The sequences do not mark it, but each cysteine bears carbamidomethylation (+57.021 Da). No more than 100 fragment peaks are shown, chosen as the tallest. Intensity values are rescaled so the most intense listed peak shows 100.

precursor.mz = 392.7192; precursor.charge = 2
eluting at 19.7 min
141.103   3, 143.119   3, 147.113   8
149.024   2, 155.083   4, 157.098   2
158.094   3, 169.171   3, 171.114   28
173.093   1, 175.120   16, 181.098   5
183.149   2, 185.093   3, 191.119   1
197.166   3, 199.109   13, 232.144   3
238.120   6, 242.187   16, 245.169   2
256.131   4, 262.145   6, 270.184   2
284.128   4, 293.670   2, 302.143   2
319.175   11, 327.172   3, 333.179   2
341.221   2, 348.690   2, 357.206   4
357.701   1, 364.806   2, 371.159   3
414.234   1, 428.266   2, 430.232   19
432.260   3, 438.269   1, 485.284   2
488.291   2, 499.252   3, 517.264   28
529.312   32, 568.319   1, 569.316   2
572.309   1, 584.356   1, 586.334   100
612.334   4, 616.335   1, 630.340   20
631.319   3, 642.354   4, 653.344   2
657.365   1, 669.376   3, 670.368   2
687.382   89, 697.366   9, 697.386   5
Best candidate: TPGPREK (about even) / PTGPREK (less likely)
The order of two neighbouring residues is in doubt.
Neutral mass: 783.424 Da
Marked peaks for the leading candidate:
586.33 y5
529.31 y4
171.11 a2
199.11 b2
147.11 y1
238.12 b3-18
181.10 b2-18
256.13 b3
432.26 y3
293.67 y5^2
568.32 y5-18

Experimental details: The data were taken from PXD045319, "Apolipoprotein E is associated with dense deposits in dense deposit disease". Sample source (organism): Homo sapiens. Sample details: material: laser-microdissected glomeruli (FFPE kidney biopsy); clinical group: dense deposit disease. Proteins were subjected to digestion with trypsin.